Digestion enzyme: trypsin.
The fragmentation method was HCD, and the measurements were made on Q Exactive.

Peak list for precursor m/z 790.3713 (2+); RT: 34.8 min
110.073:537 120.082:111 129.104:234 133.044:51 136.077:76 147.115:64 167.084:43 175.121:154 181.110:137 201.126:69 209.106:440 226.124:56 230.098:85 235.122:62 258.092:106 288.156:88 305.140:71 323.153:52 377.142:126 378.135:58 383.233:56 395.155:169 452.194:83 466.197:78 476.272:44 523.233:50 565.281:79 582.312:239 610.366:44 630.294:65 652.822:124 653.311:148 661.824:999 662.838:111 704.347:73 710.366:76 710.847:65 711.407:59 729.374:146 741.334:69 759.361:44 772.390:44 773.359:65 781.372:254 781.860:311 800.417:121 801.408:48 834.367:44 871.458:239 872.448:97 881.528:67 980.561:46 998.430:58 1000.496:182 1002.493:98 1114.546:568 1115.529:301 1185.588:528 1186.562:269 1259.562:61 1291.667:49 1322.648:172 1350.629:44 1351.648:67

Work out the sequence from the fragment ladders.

Taking the precursor at m/z 790.3713 with its charge of 2+, we get a neutral mass of 1578.728 Da.

With water plus a proton (19.018) as the starting point, the y ladder from the C-terminus reads:
y1 175.121: +156.103 = R
y? 582.312: +407.191 = an open gap
y? 729.374: +147.062 = F
y? 800.417: +71.043 = A
y? 871.458: +71.041 = A
y? 1000.496: +129.038 = E
y? 1114.546: +114.050 = N
y? 1185.588: +71.042 = A
y? 1322.648: +137.060 = H
Spacing between the final y ion and MH+: 257.09 = a gap consistent with C(+57.02) + P, or E + Q

b ladder from the N-terminus, baseline proton = 1.007:
b2 258.092: +257.085 = a gap consistent with C(+57.02) + P, or E + Q
b3 395.155: +137.063 = H
b4 466.197: +71.042 = A
b? 998.430: +532.233 = an open gap

These singly charged ions give only part of the sequence: [257.085]HANEAAF[407.191]R.

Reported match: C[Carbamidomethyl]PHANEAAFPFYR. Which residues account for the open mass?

C[Carbamidomethyl]P weighs 257.083, for the gap of 257.085.
PFY weighs 407.185, for the gap of 407.191.
Its calculated mass is 1578.704 Da, and the precursor gives 1578.728.

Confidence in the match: 99%
Fragment ions: 661.824 = y11^2, 1114.546 = y9, 110.073 = imm(H), 1185.588 = y10, 209.106 = internal HA, 781.860 = precursor-NH3^2, 781.372 = precursor-H2O^2, 871.458 = y7, 582.312 = y4, 1000.496 = y8, 1322.648 = y11, 395.155 = b3, 175.121 = y1, 653.311 = y11-NH3^2, 729.374 = y5, 181.110 = internal HA-CO, 377.142 = b3-H2O, 652.822 = y11-H2O^2, 800.417 = y6, 120.082 = imm(F), 258.092 = b2, 230.098 = a2, 452.194 = internal HANE, 565.281 = y4-NH3, 466.197 = b4, 136.077 = imm(Y), 235.122 = internal PH, 998.430 = b9, 323.153 = internal HAN, 133.044 = a1